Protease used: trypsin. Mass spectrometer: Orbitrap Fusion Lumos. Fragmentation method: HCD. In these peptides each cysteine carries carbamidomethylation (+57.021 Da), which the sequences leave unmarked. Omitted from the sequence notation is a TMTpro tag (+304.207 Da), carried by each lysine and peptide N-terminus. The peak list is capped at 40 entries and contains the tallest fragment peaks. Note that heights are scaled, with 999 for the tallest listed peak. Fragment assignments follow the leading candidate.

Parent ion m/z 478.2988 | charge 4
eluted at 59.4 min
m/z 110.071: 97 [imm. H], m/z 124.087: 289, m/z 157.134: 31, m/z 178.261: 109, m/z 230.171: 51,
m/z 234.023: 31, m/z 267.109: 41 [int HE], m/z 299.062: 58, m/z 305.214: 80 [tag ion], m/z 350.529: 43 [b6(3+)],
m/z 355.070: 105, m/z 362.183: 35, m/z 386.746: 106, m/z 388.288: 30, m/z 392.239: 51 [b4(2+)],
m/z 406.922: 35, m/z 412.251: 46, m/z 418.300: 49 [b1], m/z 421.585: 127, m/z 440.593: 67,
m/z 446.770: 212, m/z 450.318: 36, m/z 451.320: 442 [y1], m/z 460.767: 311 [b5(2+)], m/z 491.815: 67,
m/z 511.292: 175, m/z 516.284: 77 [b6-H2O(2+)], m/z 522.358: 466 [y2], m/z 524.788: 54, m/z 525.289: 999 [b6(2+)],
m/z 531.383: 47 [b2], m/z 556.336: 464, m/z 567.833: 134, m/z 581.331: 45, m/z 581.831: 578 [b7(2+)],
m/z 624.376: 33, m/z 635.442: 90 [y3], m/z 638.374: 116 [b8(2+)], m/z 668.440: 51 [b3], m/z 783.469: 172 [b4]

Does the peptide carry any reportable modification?
No modification to report.

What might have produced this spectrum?
LLHDHELLLAK
Confidence: confident

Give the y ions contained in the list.
y1, y2 and y3.

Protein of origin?
Coiled-coil domain-containing protein 141 (Ccdc141, E9Q8Q6), residues 63 to 73.

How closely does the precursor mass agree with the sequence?
A theoretical m/z of 478.2984 puts the error at +0.8 ppm.